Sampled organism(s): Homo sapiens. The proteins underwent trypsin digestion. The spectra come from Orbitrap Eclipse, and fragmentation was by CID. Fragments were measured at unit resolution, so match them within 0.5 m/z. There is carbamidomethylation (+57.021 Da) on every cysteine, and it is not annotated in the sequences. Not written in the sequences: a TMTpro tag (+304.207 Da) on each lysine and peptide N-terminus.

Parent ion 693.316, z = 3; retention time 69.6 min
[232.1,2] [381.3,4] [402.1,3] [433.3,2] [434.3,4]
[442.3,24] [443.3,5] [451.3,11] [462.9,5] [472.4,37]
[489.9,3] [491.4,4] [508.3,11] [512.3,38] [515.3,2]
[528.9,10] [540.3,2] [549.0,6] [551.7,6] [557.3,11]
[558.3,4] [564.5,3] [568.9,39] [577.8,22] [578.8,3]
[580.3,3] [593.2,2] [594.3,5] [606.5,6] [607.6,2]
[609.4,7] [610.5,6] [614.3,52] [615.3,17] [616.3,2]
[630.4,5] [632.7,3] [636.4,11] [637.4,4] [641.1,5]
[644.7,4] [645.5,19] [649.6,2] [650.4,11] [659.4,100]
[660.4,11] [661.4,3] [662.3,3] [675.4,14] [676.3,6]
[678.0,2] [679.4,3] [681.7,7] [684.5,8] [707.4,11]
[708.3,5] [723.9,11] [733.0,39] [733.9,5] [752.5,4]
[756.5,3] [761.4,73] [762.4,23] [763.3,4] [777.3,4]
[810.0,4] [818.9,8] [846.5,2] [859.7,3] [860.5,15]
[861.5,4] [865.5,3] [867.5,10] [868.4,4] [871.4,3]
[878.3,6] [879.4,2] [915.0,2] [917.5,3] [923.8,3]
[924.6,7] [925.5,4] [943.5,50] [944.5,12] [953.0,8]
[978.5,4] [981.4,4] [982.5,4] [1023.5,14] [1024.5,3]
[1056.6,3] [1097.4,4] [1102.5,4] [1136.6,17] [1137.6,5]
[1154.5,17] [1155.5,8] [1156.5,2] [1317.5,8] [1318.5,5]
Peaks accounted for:
232.1  y2 +GR
442.3  y4 +PL
557.3  y5 +D
614.3  y6 +G
381.3  y7^2+ +F
462.9  y8^2+ +Y
981.4  y9 +G
491.4  y9^2+
594.3  b2 +CE
707.4  b3 +L
982.5  b5 +CD
1097.4  b6 +D
1154.5  b7 +G
577.8  b7^2+
1317.5  b8 +Y
659.4  b8^2+
733.0  b9^2+ +F
818.9  b11^2+ +GD
568.9  b7-18^2+
650.4  b8-18^2+
723.9  b9-18^2+
943.5  b14-18^2+
679.4  a3
761.4  y7 or b10^2+
867.5  b4 or b12^2+
443.3  y4 isotope
558.3  y5 isotope
615.3  y6 isotope
708.3  b3 isotope
1155.5  b7 isotope
1318.5  b8 isotope
Possible sequences:
1. CELCDDGYFGDPLGR (prob. 99%)
Mods: only the fixed ones; Formula: C82[13C]7H133N21[15N]2O30S2; Calculated monoisotopic mass: 2076.9206 Da; Explained intensity: 55%; From protein: Laminin subunit gamma-1 (LAMC1, P11047); Residues the ladder does not order: C1-E2, C4-D5, P12-L13, G14-R15